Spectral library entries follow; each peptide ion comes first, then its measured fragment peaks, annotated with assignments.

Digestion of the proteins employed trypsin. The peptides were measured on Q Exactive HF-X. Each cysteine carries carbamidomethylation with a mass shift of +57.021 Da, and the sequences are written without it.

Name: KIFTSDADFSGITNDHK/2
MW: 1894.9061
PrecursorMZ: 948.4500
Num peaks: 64
101.108 72 a1+
110.072 268 immonium H
120.081 109 immonium F
129.102 999 y1-H2O+
130.086 87 y1-NH3+
136.076 221
147.113 167 y1+
156.077 70
175.119 60
197.165 150
213.087 77
221.129 56
224.175 70 b2-H2O+
226.155 57
231.149 170
242.186 113 b2+
244.165 405
249.123 78
266.161 222 y2-H2O+
284.171 488 y2+
342.129 414
343.233 115
361.259 69 a3+
371.244 82 b3-H2O+
389.255 123 b3+
399.198 151 y3+
425.166 110
443.176 189
514.226 86
578.244 178
588.230 313
597.262 56 y5-NH3+
606.240 559
615.273 242
677.314 205
687.298 141
692.361 118 b6+
705.309 514
736.389 77
785.378 159
819.357 76 y15-NH3++
828.361 135
854.401 63 y8-NH3+
872.411 211
875.898 105 y16-NH3++
878.426 149 b8+
884.904 153
930.940 59
939.946 308 p-NH3++
1001.467 66 y9-NH3+
1019.478 268
1134.505 195
1205.543 255
1282.628 107 b12+
1286.592 60
1320.571 182
1389.588 89 y13-NH3+
1407.602 277
1490.643 66 y14-NH3+
1498.698 70
1508.648 293
1613.732 226
1637.713 105 y15-NH3+
1655.718 319
Estimated confidence: fairly high, 90%

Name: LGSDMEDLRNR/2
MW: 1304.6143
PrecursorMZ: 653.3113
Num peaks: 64
101.071 43
104.053 68 immonium M
110.071 283
112.087 97 immonium R-NH3
119.081 32
120.081 47
129.102 367
130.086 138
136.075 49
143.117 52 a2+
147.112 195
166.060 42
171.112 166 b2+
175.118 305 y1+
201.123 47 int. DL-CO
209.139 33
229.117 36 int. DL
230.112 48
235.106 36
237.134 74
240.133 36 b3-H2O+
258.144 102 b3+
260.086 39 int. GSD
272.135 48 y2-NH3+
274.186 36
279.676 436
289.161 79 y2+
290.145 61
337.189 120 y5++
355.159 40 b4-H2O+
373.170 107 b4+
376.115 38 int. DME
400.159 109
402.244 62
428.205 51
428.240 56
458.717 55 y7-NH3++
467.230 999 y7++
521.760 115
524.745 57 y8++
541.319 137 y4-NH3+
558.345 273 y4+
568.258 87 y9++
596.769 199 y10++
635.298 37
635.795 77
644.307 263 p-H2O++
644.800 331 p-NH3++
656.345 152 y5-NH3+
673.372 42 y5+
748.279 87 b7+
751.347 48
777.355 34
785.388 172 y6-NH3+
802.416 36 y6+
806.386 91
905.453 104
916.426 113 y7-NH3+
1017.462 50 b9+
1031.450 82 y8-NH3+
1118.486 81 y9-NH3+
1131.505 81 b10+
1149.516 133
1175.505 211 y10-NH3+
Estimated confidence: high, 99%

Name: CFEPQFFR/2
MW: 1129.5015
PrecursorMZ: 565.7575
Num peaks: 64
101.071 51 immonium Q
102.055 66 immonium E
103.054 37
104.053 41
110.071 137
112.087 37 immonium R-NH3
120.076 60
120.081 999 immonium F
129.102 345
130.065 47
130.086 41
133.043 111 a1+
136.076 134
143.117 62
147.113 139
159.091 44
171.112 41
173.128 72
175.119 167 y1+
215.140 39
217.097 141
226.119 46 int. PQ
226.155 37
235.107 105
244.165 60
255.145 102
257.142 93
260.196 38
263.084 138
263.102 111
270.155 37
272.172 64
280.111 520 a2+
283.107 86
283.138 38
288.203 53
303.437 61
308.106 151 b2+
322.187 52 y2+
337.151 71
347.687 42 y5++
359.204 52
392.147 39
409.150 37 a3+
416.224 108
424.291 62
437.148 105 b3+
444.361 35
469.254 57 y3+
513.278 309
537.378 41
584.316 63
597.313 48 y4+
604.340 37
610.293 70
612.313 58
694.367 599 y5+
762.919 48
793.853 36
805.398 84 y6-H2O+
823.409 250 y6+
827.191 36
970.472 72 y7+
1113.254 69
Estimated confidence: high, 99%